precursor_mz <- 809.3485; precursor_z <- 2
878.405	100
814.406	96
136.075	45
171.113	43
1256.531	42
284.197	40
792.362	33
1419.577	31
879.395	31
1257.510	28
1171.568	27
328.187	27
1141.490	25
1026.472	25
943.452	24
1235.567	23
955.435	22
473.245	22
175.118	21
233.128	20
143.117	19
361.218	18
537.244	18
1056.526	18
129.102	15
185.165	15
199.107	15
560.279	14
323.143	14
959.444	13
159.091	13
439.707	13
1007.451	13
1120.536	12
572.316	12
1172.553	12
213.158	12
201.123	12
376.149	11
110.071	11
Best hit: TPYDDAYYFYGSR (confidence 99%)
Formula: C76H96N16O24; Bond coverage: 6 of 12; Order not shown by the fragments: T1-P2, Y3-D4, Y8-S12
Annotation:
878.405	100 [?]
814.406	96 [?]
136.075	45 [immonium Y]
171.113	43 [a2]
1256.531	42 [?]
284.197	40 [?]
792.362	33 [y6]
1419.577	31 [y11]
879.395	31 [?]
1257.510	28 [?]
1171.568	27 [?]
328.187	27 [?]
1141.490	25 [y9]
1026.472	25 [y8]
943.452	24 [?]
1235.567	23 [?]
955.435	22 [y7]
473.245	22 [?]
175.118	21 [y1]
233.128	20 [?]
143.117	19 [?]
361.218	18 [?]
537.244	18 [?]
1056.526	18 [?]
129.102	15 [?]
185.165	15 [?]
199.107	15 [b2]
560.279	14 [?]
323.143	14 [?]
959.444	13 [?]
159.091	13 [?]
439.707	13 [?]
1007.451	13 [?]
1120.536	12 [?]
572.316	12 [?]
1172.553	12 [?]
213.158	12 [?]
201.123	12 [?]
376.149	11 [PYD internal]
110.071	11 [?]

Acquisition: Protein cleavage by trypsin. Setup: Orbitrap Fusion Lumos, HCD.